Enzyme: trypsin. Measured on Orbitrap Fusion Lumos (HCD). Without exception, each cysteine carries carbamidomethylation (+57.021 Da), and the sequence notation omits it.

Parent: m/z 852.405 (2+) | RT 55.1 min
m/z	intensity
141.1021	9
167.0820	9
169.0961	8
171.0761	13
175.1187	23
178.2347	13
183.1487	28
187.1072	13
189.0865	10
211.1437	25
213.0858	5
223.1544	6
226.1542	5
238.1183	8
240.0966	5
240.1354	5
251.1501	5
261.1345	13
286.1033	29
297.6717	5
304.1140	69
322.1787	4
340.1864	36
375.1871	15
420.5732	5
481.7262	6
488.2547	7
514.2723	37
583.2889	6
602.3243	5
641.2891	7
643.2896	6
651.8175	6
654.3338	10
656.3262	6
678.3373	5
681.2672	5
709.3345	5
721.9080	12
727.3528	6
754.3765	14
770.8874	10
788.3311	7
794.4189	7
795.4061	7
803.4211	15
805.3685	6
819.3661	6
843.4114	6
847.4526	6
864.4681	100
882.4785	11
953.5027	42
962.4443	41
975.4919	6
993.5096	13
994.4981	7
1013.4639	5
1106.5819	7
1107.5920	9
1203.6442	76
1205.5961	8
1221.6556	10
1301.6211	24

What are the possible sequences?
TSDVPLEPLAS(ph)PNQR
Estimated confidence: 99%

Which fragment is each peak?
[(175.1187, "y1"), (514.2723, "y4"), (681.2672, "y5"), (962.4443, "y8"), (481.7262, "y8^2"), (1301.6211, "y11"), (189.0865, "b2"), (304.1140, "b3"), (583.2889, "y5-98"), (654.3338, "y6-98"), (864.4681, "y8-98"), (993.5096, "y9-98"), (1203.6442, "y11-98"), (602.3243, "y11-98^2"), (171.0761, "b2-18"), (286.1033, "b3-18"), (803.4211, "parent-98^2"), (183.1487, "int. PL-28"), (211.1437, "int. PL"), (340.1864, "int. PLE")]

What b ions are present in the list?
b2 and b3.

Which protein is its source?
Family with sequence similarity 171, member A1 (Fam171a1, A2ATK9), residues 839 to 853.

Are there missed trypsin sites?
Count: 0.

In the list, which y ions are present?
y1, y4, y5, y8 and y11.